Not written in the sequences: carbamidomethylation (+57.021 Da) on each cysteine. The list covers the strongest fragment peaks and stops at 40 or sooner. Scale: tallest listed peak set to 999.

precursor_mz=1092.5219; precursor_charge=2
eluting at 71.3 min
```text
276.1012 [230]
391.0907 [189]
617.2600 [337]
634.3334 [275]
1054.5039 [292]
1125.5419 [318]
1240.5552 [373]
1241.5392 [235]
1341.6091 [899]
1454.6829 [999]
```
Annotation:
- 1454.6829: y(12)
- 1341.6091: y(11)
- 1240.5552: y(10)
- 617.2600: b(5)
- 1125.5419: y(9)
- 1054.5039: y(8)
- 634.3334: y(5)
- 391.0907: int. DCD
What it could be:
1. LLDCDILTDAEQYSVLCR | 90%
Mods: only the fixed ones
Molecular formula: C92H150N24O33S2
Calculated monoisotopic mass: 2183.0239 Da
Precursor mass error: +2.5 ppm
Protein: Transcriptional regulator, TetR family (BruAb1_1096, Q57D47)
Protein's organism: Brucella abortus
Order not fixed by the main ion series: L1-D5, E11-Y13, S14-R18

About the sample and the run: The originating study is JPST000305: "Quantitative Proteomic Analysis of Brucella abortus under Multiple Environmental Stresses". Sampled organism(s): Brucella abortus. Sample details: strain: 104-M; material: cells. The protein sample was treated with trypsin for digestion. Data were collected on Q Exactive.